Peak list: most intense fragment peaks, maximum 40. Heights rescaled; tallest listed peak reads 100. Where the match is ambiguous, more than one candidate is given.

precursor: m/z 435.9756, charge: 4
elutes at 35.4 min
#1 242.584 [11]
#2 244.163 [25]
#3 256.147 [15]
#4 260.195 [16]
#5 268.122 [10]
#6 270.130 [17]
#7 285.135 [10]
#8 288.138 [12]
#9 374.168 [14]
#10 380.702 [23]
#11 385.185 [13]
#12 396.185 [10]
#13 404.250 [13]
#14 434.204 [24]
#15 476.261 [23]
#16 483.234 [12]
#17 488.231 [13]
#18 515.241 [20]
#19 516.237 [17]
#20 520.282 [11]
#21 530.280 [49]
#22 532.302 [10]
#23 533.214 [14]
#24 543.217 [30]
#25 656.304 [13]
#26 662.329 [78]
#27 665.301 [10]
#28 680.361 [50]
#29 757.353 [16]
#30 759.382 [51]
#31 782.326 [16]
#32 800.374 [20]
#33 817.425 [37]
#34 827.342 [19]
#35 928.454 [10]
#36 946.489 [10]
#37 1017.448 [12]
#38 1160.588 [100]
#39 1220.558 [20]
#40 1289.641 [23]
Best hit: TAFNFTLEHFEKEK
Match probability: 90%
Calculated mass: 1739.8519 Da
Intensity explained: 38%
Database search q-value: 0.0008
Neutral mass: 1739.873 Da
Residues the ladder does not order: T1-N4, L7-E8, F10-E11, K12-K14
Peak annotations:
m/z 404.25: y3+
m/z 434.20: b4+
m/z 530.28: y8++
m/z 543.22: EHFE internal
m/z 665.30: b6-NH3+
m/z 680.36: y5+
m/z 817.43: y6+
m/z 928.45: y7-H2O+
m/z 1160.59: y9+
m/z 1289.64: y10-H2O+

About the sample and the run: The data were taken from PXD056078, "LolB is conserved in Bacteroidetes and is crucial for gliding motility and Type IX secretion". The sample is from Flavobacterium johnsoniae. Proteolytic enzyme: trypsin. Analysis was carried out on timsTOF Pro.